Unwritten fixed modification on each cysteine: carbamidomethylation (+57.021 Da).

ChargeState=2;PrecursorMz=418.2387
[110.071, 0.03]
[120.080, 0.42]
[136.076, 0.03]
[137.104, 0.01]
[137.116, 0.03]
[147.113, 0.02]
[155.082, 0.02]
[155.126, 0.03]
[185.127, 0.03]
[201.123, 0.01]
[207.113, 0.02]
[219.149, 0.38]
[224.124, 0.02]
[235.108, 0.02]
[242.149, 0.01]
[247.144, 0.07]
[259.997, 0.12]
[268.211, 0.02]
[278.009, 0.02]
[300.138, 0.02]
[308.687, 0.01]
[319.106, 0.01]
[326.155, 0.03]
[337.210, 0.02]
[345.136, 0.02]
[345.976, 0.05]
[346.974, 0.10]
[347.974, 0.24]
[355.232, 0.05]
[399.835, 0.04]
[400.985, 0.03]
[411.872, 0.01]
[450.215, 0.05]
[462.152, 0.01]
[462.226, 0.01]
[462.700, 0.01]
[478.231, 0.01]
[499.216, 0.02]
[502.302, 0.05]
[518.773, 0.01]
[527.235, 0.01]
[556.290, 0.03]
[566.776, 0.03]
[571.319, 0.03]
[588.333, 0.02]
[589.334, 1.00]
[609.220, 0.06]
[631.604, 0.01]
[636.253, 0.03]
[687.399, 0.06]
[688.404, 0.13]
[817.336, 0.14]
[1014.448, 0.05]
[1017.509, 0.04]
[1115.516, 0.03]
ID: FVSFLGR(+10)
ID confidence: firm, 99%
Elemental formula: C34[13C]6H60N6[15N]4O9
Theoretical neutral mass: 834.4627 Da
Precursor mass error: +0.1 ppm
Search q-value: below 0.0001
Source protein: Importin subunit alpha-1 (KPNA2, P52292)
Residues: 124-130
Annotation: Imm-F = 120.080, y1 = 185.127, int(SF-CO) = 207.113, a2 = 219.149, int(SF) = 235.108, y2 = 242.149, b2 = 247.144, y3 = 355.232, y4 = 502.302, y5-H2O = 571.319, y5 = 589.334, y6 = 688.404

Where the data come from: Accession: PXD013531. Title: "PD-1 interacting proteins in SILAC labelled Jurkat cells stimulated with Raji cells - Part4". Biological source: Homo sapiens. Sample conditions: strain: Jurkat T cells with heavy-labelled Raji B cells; material: PD-1-OST affinity-purified complexes from cell lysate; extract: Strep-Tactin affinity purification. Digestion of the proteins employed trypsin. The instrument used was Orbitrap Fusion Lumos. Where isotope peaks gave a fragment's charge, it was converted to its singly charged m/z.